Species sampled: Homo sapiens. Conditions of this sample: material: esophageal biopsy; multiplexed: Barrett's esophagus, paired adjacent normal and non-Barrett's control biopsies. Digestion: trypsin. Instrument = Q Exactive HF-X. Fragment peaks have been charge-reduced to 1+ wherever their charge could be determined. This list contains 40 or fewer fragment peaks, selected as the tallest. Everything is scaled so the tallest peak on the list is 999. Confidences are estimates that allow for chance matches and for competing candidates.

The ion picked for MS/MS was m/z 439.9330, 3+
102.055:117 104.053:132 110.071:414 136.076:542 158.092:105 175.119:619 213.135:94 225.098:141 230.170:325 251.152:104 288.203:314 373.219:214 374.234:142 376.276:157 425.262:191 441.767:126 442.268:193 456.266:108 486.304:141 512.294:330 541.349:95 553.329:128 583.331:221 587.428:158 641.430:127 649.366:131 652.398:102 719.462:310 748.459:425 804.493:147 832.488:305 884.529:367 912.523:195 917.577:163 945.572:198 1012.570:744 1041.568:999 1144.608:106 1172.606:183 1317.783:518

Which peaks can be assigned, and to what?
y1 +R = 175.119, y3 +PT = 373.219, y4 +L = 486.304, y5 +Y = 649.366, b5 = 832.488, b6 +L = 945.572, y1-NH3 = 158.092, b3-NH3 = 553.329, b4-NH3 = 652.398, a5 = 804.493, a6 = 917.577, p = 1317.783, imm. Y = 136.076, whole tag = 230.170

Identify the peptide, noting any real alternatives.
[TMT6plex]-RPSVYLPTR 99%